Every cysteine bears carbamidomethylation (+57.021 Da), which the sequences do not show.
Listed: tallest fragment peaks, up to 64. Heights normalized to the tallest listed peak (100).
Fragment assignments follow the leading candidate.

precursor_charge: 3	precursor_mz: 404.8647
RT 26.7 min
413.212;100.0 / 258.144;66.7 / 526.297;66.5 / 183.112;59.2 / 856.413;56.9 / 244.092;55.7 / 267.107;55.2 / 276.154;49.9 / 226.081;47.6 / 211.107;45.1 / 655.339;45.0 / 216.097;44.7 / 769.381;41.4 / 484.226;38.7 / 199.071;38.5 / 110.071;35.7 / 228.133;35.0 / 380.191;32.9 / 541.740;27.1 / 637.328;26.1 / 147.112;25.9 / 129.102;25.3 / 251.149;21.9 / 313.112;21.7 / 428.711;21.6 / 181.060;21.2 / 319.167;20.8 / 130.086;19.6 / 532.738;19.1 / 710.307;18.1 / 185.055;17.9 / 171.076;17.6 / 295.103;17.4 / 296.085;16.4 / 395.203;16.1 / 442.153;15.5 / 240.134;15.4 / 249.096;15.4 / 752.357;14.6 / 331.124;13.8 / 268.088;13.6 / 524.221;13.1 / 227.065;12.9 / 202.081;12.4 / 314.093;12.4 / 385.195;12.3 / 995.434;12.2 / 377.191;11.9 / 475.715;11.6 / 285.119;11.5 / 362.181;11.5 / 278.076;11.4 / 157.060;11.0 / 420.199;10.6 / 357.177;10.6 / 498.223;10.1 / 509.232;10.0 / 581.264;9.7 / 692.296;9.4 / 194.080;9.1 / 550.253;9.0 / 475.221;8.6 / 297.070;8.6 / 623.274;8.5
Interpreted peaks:
110.071: H immonium
129.102: y1-H2O+
130.086: y1-NH3+
147.112: y1+
202.081: int SN
211.107: b2-NH3+
216.097: int NE-CO
226.081: int NE-H2O
228.133: b2+
244.092: int NE
249.096: int HE-H2O
251.149: int LH
258.144: y2-H2O+
267.107: int HE
276.154: y2+
313.112: int NES-H2O
319.167: y5-H2O++
331.124: int NES
357.177: b3+
362.181: int ELH-H2O
380.191: int ELH
385.195: y6++
395.203: y3-H2O+
413.212: y3+
420.199: y7-NH3++
428.711: y7++
484.226: y8-H2O++
509.232: int ELHE
526.297: y4+
541.740: y9-NH3++
550.253: y9++
637.328: y5-H2O+
655.339: y5+
752.357: y6-NH3+
769.381: y6+
856.413: y7+
Putative peptide: LNESNELHEK (99%)
Modifications: none
Chemical formula: C50H81N15O20
Monoisotopic mass: 1211.5782 Da
Bond coverage: 9 of 9
Protein: Coiled-coil domain-containing protein 158 (CCDC158, Q5M9N0)
Protein's organism: Homo sapiens
Order not shown by the fragments: none

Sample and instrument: The sample was obtained from Homo sapiens. Protein cleavage by trypsin. The fragments were produced by HCD.